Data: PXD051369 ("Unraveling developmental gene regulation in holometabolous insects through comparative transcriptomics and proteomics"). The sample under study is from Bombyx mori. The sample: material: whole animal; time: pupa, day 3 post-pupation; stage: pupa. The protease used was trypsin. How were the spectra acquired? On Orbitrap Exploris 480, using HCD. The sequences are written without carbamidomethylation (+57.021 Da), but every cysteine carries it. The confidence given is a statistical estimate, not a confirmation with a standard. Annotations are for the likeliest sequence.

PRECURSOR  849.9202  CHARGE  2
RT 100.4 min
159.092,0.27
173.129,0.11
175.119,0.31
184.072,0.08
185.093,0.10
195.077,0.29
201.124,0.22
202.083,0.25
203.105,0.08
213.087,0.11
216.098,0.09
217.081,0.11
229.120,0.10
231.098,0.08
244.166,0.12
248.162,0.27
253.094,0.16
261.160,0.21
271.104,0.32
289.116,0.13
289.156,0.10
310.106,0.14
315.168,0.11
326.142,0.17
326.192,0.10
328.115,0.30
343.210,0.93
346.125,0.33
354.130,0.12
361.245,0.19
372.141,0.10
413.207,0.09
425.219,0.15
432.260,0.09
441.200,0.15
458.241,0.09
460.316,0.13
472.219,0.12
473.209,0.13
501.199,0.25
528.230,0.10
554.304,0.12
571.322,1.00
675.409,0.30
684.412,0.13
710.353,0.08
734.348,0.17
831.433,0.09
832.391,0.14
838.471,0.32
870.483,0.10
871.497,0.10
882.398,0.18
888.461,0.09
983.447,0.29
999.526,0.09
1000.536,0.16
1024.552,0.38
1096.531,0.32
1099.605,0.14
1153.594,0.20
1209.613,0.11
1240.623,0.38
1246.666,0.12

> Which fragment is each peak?
ion	m/z
immonium W	159.092
a2	203.105
b2-H2O	213.087
b2	231.098
y2	248.162
SQV internal	315.168
b3-H2O	328.115
b3	346.125
y3	361.245
b4-H2O	441.200
y4	460.316
b5-H2O	528.230
y6	675.409
y7	838.471
y8	1024.552
y9	1153.594
y10	1240.623

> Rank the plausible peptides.
ETDLSEWYSQVITK
Estimated confidence: 99%

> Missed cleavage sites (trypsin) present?
Missed sites: 0.

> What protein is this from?
Bifunctional glutamate/proline--tRNA ligase (A0A8R2HP68), residues 1046 to 1059; it is shared, with other genes numbering 1.

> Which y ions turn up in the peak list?
y2, y3, y4, y6, y7, y8, y9 and y10.

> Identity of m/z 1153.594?
Ion: y9. m/z: 1153.594. Corresponds to the last 9 residues (EWYSQVITK), charge 1+.